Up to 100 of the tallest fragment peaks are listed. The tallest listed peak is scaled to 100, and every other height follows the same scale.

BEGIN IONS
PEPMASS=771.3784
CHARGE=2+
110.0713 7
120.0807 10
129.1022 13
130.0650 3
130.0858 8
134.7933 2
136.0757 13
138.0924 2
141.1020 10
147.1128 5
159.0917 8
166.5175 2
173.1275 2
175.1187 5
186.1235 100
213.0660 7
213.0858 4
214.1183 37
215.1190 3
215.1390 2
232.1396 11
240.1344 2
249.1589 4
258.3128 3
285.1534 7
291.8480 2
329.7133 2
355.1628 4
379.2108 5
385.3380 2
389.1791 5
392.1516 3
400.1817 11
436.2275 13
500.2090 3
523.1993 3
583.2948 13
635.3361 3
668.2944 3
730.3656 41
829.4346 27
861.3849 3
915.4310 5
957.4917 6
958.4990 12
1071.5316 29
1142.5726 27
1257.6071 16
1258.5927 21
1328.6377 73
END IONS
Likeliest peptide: [Carbamidomethyl]-GVADANQVFFGFGR, 0.65
Measured neutral mass: 1540.742 Da
Peak identities:
| m/z | ion |
|---|---|
| 120.08 | imm. F |
| 175.12 | y1 |
| 186.12 | a2 |
| 214.12 | b2 |
| 215.12 | b2 M+1 |
| 232.14 | y2 |
| 285.15 | b3 |
| 379.21 | y3 |
| 400.18 | b4 |
| 436.23 | y4 |
| 583.29 | y5 |
| 730.37 | y6 |
| 829.43 | y7 |
| 957.49 | y8 |
| 1071.53 | y9 |
| 1142.57 | y10 |
| 1257.61 | y11 |
| 1328.64 | y12 |

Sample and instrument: Sampled organism(s): Flavobacterium johnsoniae. The sample: strain: CJ1827 (streptomycin-resistant derivative of ATCC 17061); material: cell lysate; medium: Casitone Yeast Extract (CYE); extract: anti-GFP co-immunoprecipitation after DSSO cross-linking. Digestion of the proteins employed trypsin. Instrument: Q Exactive Plus. Fragment peaks have been charge-reduced to 1+ wherever their charge could be determined.